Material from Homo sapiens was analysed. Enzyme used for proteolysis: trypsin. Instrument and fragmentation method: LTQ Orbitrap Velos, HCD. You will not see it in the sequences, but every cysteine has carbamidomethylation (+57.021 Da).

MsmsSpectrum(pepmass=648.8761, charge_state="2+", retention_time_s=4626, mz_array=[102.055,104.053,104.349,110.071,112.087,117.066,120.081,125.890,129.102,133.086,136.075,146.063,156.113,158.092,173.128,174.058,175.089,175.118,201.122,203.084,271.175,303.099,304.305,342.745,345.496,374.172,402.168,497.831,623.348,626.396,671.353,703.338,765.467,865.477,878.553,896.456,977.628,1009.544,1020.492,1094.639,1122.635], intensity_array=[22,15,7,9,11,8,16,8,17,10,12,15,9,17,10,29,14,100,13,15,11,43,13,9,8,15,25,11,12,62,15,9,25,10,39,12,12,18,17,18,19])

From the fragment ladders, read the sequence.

The 2+ precursor at m/z 648.8761 corresponds to a neutral mass of 1295.738 Da.

Starting from a proton (1.007), the b series reads from the N-terminus:
b1 174.058: +173.051 = M with the terminal +42.01
b2 303.099: +129.041 = E
b3 402.168: +99.069 = V
b5 671.353: +269.185 = possibly L/I + R (order not shown)
b7 896.456: +225.103 = possibly P + Q (order not shown)
b8 1009.544: +113.088 = L/I
b9 1122.635: +113.091 = L/I
Last b ion to whole peptide (MH+, less water): 156.10 = R

Putting the steps together: [Acetyl]-MEV(269.185 Da)(225.103 Da)LLR. This is not a full sequence. L = Leu or Ile.

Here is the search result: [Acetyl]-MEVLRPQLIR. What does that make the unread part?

269.185 Da is LR, whose residues add up to 269.185.
225.103 Da is PQ, whose residues add up to 225.111.
Its calculated mass is 1295.738 Da, and the precursor gives 1295.738.

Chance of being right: 0.99
Fragment ions:
- 175.118: y1
- 626.396: y5
- 303.099: b2
- 878.553: y7-NH3
- 174.058: b1
- 765.467: y6-NH3
- 402.168: b3
- 102.055: Imm-E
- 1122.635: b9
- 1094.639: a9
- 1009.544: b8
- 158.092: y1-NH3
- 374.172: a3
- 671.353: b5
- 146.063: a1
- 104.053: Imm-M
- 977.628: y8-NH3
- 896.456: b7
- 112.087: Imm-R-NH3
- 497.831: y8++
- 271.175: y2-NH3